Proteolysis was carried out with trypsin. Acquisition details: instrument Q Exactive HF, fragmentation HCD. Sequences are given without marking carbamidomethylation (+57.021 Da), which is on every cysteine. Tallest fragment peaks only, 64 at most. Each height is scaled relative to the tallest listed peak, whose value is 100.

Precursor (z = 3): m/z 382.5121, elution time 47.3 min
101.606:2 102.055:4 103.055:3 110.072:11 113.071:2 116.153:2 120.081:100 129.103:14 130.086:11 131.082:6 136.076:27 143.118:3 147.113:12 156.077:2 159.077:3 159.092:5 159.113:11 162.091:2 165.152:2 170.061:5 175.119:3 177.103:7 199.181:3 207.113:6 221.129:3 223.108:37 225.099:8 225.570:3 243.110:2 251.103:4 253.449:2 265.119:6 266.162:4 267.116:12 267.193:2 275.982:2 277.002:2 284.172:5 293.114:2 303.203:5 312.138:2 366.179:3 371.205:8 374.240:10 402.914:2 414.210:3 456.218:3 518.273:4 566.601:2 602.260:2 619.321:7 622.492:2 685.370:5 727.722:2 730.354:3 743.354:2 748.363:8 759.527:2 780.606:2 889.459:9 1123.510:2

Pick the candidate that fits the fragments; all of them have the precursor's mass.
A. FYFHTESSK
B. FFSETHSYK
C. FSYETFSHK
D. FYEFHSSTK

FSYETFSHK, listed as C. Matched fragment ions of the b and y series: 1 for A, 1 for B, 7 for C and 1 for D.

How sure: very high
Fragment ions:
ion	m/z
y1	147.113
y2	284.172
y3	371.205
y4	518.273
y5	619.321
y6	748.363
y7 2+	456.218
y1-H2O	129.103
y1-NH3	130.086
y2-H2O	266.162
y3-H2O 2+	177.103
y6-H2O	730.354
a2	207.113
internal SY-CO	223.108
internal SH	225.099
internal SY	251.103
internal YE-CO	265.119
internal YE	293.114
immonium E	102.055
immonium H	110.072
immonium F	120.081
immonium Y	136.076